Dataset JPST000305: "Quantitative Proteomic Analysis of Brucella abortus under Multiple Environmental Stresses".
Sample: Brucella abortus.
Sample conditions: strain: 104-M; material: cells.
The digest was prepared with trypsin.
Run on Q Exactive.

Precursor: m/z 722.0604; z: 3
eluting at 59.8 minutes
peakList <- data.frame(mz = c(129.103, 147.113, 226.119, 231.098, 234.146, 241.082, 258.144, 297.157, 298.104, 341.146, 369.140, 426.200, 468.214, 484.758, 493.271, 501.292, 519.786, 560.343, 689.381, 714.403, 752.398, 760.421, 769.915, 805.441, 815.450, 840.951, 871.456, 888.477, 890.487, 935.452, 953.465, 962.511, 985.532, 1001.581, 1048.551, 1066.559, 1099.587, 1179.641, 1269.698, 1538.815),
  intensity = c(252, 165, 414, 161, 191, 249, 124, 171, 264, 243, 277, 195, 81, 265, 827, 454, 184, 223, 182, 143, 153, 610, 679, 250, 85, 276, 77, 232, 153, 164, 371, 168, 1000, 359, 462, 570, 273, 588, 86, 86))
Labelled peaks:
147.11: y1+ +K
234.15: y2+ +S
560.34: y6+
689.38: y7+ +E
760.42: y8+ +A
888.48: y9+ +Q
985.53: y10+ +P
493.27: y10++
953.47: b9+
1066.56: b10+ +L
1179.64: b11+ +I
129.10: y1-H2O+
871.46: y9-NH3+
484.76: y10-NH3++
935.45: b9-H2O+
1048.55: b10-H2O+
226.12: int. PQ
297.16: int. PQA
426.20: int. PQAE
Best candidate: ASIDQLSHTLIPQAEGGVLSK - fairly high
Modifications: none | Calculated mass: 2163.1535 Da | Bond coverage: 9 of 20 | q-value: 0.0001 | Neutral mass: 2163.159 Da